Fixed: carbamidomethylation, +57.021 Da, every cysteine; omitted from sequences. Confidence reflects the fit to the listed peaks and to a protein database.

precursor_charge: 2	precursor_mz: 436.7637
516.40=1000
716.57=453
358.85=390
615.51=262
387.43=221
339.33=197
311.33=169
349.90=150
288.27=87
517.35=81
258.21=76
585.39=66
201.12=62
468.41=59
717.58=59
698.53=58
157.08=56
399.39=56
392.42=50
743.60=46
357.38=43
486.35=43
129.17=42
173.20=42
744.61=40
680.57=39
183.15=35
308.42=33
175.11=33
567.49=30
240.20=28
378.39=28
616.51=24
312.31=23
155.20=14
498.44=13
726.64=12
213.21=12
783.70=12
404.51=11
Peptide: GVTVEVIR (99%)
Modified residues: none
Formula: C38H69N11O12
Protein: SH3 and PX domain-containing protein 2A (SH3PXD2A, Q5TCZ1)
Ions assigned:
  516.40 y4+
  716.57 y6+
  358.85 y6++
  615.51 y5+
  387.43 y3+
  339.33 b4-H2O+
  349.90 y6-H2O++
  288.27 y2+
  517.35 y4+ M+1
  258.21 b3+
  585.39 b6+
  468.41 b5-H2O+
  717.58 y6+ M+1
  357.38 b4+
  486.35 b5+
  129.17 a2+
  680.57 b7-H2O+
  308.42 y5++
  175.11 y1+
  567.49 b6-H2O+
  240.20 b3-H2O+
  616.51 y5+ M+1
  498.44 y4-H2O+

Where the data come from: Sample species: Homo sapiens. BioID proximity biotinylation was used to map the in-cell neighbours of the invadopodia protein Tks5 in MDA-MB-231 breast cancer cells seeded on gelatin. Biotinylated proteins captured from cells expressing full-length Tks5-BirA*, PX-domain-deleted Tks5-BirA* (short form, not localized to invadopodia) or BirA* alone were compared by label-free quantification, with biological duplicates each injected three times. Experimental condition: strain: MDA-MB-231; material: cells; extract: avidin pulldown of biotinylated proteins. The protease here was trypsin. Data were collected on LTQ Orbitrap Velos. The fragment scans are low resolution (about ±0.5 m/z).